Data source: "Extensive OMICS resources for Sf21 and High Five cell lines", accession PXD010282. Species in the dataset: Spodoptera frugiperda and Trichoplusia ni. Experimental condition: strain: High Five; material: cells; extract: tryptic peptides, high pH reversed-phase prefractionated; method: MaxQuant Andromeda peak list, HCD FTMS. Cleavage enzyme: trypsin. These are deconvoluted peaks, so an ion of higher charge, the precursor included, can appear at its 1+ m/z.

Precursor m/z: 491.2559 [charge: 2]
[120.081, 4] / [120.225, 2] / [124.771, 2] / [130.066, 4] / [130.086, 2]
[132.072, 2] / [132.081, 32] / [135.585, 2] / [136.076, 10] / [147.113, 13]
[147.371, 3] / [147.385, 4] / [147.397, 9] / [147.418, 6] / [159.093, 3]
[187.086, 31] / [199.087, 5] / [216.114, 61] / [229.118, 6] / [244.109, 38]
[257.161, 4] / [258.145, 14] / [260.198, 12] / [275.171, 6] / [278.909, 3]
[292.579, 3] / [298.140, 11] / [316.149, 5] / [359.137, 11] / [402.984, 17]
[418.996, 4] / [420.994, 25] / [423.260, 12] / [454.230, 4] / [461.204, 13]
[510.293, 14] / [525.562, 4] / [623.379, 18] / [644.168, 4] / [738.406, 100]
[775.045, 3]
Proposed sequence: GWDLSYLK
ID confidence: 0.99
Mods: none
Chemical formula: C47H68N10O13
Theoretical neutral mass: 980.4967 Da
Precursor mass error: +0.5 ppm
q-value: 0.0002
Fragment ions:
[120.081, 4] "unassigned" / [120.225, 2] "unassigned" / [124.771, 2] "unassigned" / [130.066, 4] "unassigned" / [130.086, 2] "y1-NH3"
[132.072, 2] "unassigned" / [132.081, 32] "unassigned" / [135.585, 2] "unassigned" / [136.076, 10] "imm Y" / [147.113, 13] "y1"
[147.371, 3] "unassigned" / [147.385, 4] "unassigned" / [147.397, 9] "unassigned" / [147.418, 6] "unassigned" / [159.093, 3] "imm W"
[187.086, 31] "unassigned" / [199.087, 5] "unassigned" / [216.114, 61] "a2" / [229.118, 6] "int DL" / [244.109, 38] "b2"
[257.161, 4] "unassigned" / [258.145, 14] "unassigned" / [260.198, 12] "y2" / [275.171, 6] "unassigned" / [278.909, 3] "unassigned"
[292.579, 3] "unassigned" / [298.140, 11] "int DLS-H2O" / [316.149, 5] "int DLS" / [359.137, 11] "b3" / [402.984, 17] "unassigned"
[418.996, 4] "unassigned" / [420.994, 25] "unassigned" / [423.260, 12] "y3" / [454.230, 4] "y7-NH3^2" / [461.204, 13] "unassigned"
[510.293, 14] "y4" / [525.562, 4] "unassigned" / [623.379, 18] "y5" / [644.168, 4] "unassigned" / [738.406, 100] "y6"
[775.045, 3] "unassigned"